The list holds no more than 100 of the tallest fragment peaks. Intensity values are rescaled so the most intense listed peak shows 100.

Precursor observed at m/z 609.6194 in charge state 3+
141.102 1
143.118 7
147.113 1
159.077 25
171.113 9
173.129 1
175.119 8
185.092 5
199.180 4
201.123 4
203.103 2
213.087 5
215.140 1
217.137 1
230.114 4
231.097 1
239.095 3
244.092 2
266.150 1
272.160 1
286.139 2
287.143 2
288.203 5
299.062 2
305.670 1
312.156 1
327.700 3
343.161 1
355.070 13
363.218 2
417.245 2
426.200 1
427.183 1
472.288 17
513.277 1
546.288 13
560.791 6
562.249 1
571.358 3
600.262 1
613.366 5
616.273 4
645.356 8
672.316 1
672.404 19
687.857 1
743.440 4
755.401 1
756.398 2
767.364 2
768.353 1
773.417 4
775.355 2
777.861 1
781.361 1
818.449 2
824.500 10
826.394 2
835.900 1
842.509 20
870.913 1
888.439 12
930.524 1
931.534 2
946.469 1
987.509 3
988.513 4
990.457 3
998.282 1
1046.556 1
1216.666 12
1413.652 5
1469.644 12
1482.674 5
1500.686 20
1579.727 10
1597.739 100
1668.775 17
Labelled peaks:
| m/z | ion |
|---|---|
| 147.113 | y1 |
| 613.366 | y6 |
| 1046.556 | y11 |
| 600.262 | y12^2+ |
| 1413.652 | y14 |
| 1500.686 | y15 |
| 1597.739 | y16 |
| 1668.775 | y17 |
| 159.077 | b2 |
| 230.114 | b3 |
| 1482.674 | y15-H2O |
| 1579.727 | y16-H2O |
| 143.118 | internal LG-CO |
| 171.113 | internal LG |
| 185.092 | internal PS |
| 215.140 | internal TL |
| 286.139 | internal PST |
Putative IDs:
- SAAPSTLDSSSTAPAQLGK + a calcium ion in place of two protons (+37.947 Da) (site open) - 0.40
Neutral mass: 1825.836 Da

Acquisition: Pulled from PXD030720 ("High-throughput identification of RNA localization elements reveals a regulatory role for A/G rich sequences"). Species sampled: Mus musculus. Sample details: material: RNA pull-down eluate from differentiated neuronal cell lysate; extract: desthiobiotinylated RNA affinity purification. Protease for the digest: trypsin. Run on Q Exactive HF. Where isotope peaks gave a fragment's charge, it was converted to its singly charged m/z.